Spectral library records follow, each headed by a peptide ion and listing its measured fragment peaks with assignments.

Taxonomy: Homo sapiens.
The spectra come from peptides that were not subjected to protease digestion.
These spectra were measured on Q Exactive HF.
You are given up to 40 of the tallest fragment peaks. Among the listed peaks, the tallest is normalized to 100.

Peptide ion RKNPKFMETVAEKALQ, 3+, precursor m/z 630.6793
130.049 = 64 = y1-NH3 / 136.075 = 30 / 147.076 = 100 = y1 / 173.128 = 23
190.255 = 20 / 226.154 = 42 = internal-PK / 240.135 = 54 / 251.121 = 26
260.161 = 39 = y2 / 261.091 = 23 = internal-ME / 285.204 = 21 = b2 / 312.701 = 73 = b5²⁺
377.230 = 26 = b6-H2O²⁺ / 386.235 = 54 = b6²⁺ / 399.245 = 31 = b3 / 451.755 = 44 = b7²⁺
501.778 = 22 / 513.323 = 41 / 516.277 = 28 = b8²⁺ / 538.289 = 20
557.796 = 29 = b9-H2O²⁺ / 566.803 = 42 = b9²⁺ / 580.646 = 25 / 588.341 = 28 = y5
602.339 = 36 / 607.339 = 28 / 615.997 = 26 / 616.836 = 23
624.395 = 52 = b5 / 639.866 = 22 / 651.848 = 31 = b11²⁺ / 659.372 = 40 = y6
716.217 = 27 / 716.377 = 43 = b12²⁺ / 771.451 = 38 / 806.942 = 27 = b14-H2O²⁺
815.940 = 46 = b14²⁺ / 859.484 = 26 = y8 / 872.989 = 28 / 1195.910 = 22
Confidence: very high

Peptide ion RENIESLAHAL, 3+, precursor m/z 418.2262
87.100 = 6 / 102.055 = 75 = E immonium / 110.071 = 59 = H immonium / 112.087 = 6 = R-NH3 immonium
120.081 = 6 / 129.102 = 6 / 130.050 = 7 / 132.102 = 5 = y1
136.076 = 5 / 149.023 = 58 / 157.109 = 4 / 167.034 = 4
173.128 = 13 = internal-SL-CO / 181.108 = 13 = internal-AH-CO / 192.077 = 7 / 201.124 = 5 = internal-SL
209.103 = 46 = internal-AH / 234.632 = 8 / 243.146 = 6 / 280.140 = 12 = internal-AHA
286.150 = 9 = b2 / 322.187 = 9 = y3-H2O / 340.197 = 23 = y3 / 359.181 = 4
372.198 = 17 = a3 / 381.224 = 12 / 383.167 = 5 = b3-NH3 / 393.224 = 5 = y4-H2O
400.193 = 100 = b3 / 409.219 = 14 = internal-SLAH / 411.234 = 17 = y4 / 468.256 = 4
480.257 = 12 / 485.283 = 55 = a4 / 513.277 = 43 = b4 / 520.249 = 4
524.317 = 4 = y5 / 611.351 = 17 = y6 / 614.322 = 6 = a5 / 642.319 = 8 = b5
Confidence: very high

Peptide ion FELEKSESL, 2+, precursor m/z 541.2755
84.045 = 5 = E-H2O immonium / 84.081 = 19 = K-NH3 immonium / 86.097 = 67 = L/I immonium / 101.071 = 2
102.055 = 8 = E immonium / 105.066 = 2 / 110.072 = 8 / 120.081 = 100 = F immonium
129.102 = 33 / 132.102 = 12 = y1 / 136.076 = 5 / 173.128 = 4
186.091 = 8 / 199.180 = 12 / 201.123 = 2 = y2-H2O / 213.123 = 3
215.139 = 3 = internal-EL-CO / 217.082 = 2 = internal-SE / 219.134 = 7 = y2 / 227.176 = 4
231.113 = 2 / 233.164 = 2 / 240.134 = 9 = internal-EK-H2O / 243.134 = 4 = internal-EL
249.123 = 41 = a2 / 255.145 = 4 / 258.145 = 3 = internal-EK / 277.118 = 19 = b2
301.128 = 2 / 324.130 = 2 / 345.176 = 3 = internal-EKS / 371.228 = 2 = internal-LEK
458.261 = 4 = internal-LEKS / 563.303 = 8 = y5 / 569.294 = 4 / 587.300 = 4
600.272 = 3 / 674.335 = 5 = y6-H2O / 692.347 = 3 = y6 / 805.431 = 7 = y7
Confidence: very high